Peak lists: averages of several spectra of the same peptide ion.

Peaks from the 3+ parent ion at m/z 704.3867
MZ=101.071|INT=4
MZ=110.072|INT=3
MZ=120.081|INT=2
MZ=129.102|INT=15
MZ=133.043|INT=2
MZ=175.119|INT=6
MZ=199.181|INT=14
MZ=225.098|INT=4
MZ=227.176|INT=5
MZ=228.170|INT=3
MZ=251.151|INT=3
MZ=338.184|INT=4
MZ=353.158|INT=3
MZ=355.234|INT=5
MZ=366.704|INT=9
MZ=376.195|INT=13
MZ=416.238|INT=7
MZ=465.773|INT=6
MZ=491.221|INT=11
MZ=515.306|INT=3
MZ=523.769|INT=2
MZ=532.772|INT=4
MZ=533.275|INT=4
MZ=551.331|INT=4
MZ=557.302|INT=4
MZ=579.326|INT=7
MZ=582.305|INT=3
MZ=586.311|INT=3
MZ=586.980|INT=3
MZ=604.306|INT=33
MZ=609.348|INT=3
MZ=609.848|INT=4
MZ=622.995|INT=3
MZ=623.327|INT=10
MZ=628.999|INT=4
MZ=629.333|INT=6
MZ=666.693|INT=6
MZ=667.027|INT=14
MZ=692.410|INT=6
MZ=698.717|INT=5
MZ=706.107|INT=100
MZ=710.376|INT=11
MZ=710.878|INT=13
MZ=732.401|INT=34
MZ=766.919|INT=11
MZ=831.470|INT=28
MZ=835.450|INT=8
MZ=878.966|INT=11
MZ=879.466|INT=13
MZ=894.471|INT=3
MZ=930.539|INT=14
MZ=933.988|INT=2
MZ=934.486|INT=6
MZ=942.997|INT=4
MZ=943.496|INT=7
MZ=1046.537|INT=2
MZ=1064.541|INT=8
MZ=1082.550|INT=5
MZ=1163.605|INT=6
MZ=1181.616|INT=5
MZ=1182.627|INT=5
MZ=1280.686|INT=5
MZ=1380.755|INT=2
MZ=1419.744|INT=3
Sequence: ILQSHISDTSVVVKLDNSR (prob. 99%)
Formula: C90H155N27O31
Intensity explained: 74%
Bond coverage: 15 of 18
Fragment annotation:
- y6+, 732.401
- y5+, 604.306
- y7+, 831.470
- y18+++ isotope, 667.027
- a2+, 199.181
- y8+, 930.539
- y16++ isotope, 879.466
- y13++ isotope, 710.878
- y3+, 376.195
- y13++, 710.376
- y16++, 878.966
- y14++, 766.919
- y4+, 491.221
- y6++, 366.704
- y15++, 835.450
- b10-H2O+, 1064.541
- y17++ isotope, 943.496
- y7++, 416.238
- b5+, 579.326
- y1+, 175.119
- y18+++, 666.693
- y8++, 465.773
- y17+++ isotope, 629.333
- b6+, 692.410
- y17-NH3++, 934.486
- b11-H2O+, 1163.605
- precursor-NH3+++, 698.717
- b10+, 1082.550
- b2+, 227.176
- b3+, 355.234
- b11+ isotope, 1182.627
- b12+, 1280.686
- b11+, 1181.616
- b10-H2O++ isotope, 533.275
- y17++, 942.997
- b10-H2O++, 532.772
- internal SH, 225.098
- imm Q, 101.071
- y11++ isotope, 609.848
- internal SHI, 338.184
- a5+, 551.331
- y17+++, 628.999
- y11++, 609.348
- b8+, 894.471
- b11-H2O++, 582.305
- internal VK, 228.170
- y9++, 515.306
- imm H, 110.072
- y13+, 1419.744
- y16+++, 586.311
- internal HI, 251.151
- internal QSH, 353.158
- y17-H2O++, 933.988

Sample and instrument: Organism(s): Homo sapiens. Precursors were fragmented using HCD.